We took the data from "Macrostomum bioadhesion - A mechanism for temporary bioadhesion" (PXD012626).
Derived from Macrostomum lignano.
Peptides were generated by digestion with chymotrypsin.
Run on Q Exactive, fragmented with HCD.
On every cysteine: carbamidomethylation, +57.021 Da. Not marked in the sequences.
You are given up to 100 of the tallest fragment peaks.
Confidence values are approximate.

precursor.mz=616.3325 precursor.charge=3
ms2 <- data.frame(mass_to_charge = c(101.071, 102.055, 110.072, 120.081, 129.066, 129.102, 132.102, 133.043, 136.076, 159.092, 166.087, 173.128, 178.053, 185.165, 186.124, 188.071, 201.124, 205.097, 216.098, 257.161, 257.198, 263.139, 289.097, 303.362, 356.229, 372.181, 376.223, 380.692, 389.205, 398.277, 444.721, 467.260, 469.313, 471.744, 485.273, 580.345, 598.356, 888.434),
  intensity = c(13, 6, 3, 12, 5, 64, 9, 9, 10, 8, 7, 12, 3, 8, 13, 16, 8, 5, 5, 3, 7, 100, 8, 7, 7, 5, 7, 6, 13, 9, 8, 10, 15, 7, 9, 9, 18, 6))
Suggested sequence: KKTNQCQVEAGKVLPF, 90%
PTMs: only the fixed ones; Chemical formula: C81H135N23O24S; Precursor mass error: -0.8 ppm; Intensity explained: 64%; Bond coverage: 6 of 15; Order not fixed by the main ion series: T3-C6, V8-V13
Annotation:
mz,ion
263.139,y2
129.102,b2++
101.071,imm(Q)
186.124,GK internal
120.081,imm(F)
133.043,imm(C(cam))
398.277,GKVL internal
444.721,b7++
289.097,QC internal
257.198,b2
376.223,y3
166.087,y1
356.229,AGKV internal
102.055,imm(E)
380.692,b6++
888.434,b7
372.181,b6-NH3++
216.098,TN internal
129.066,AG internal
257.161,AGK internal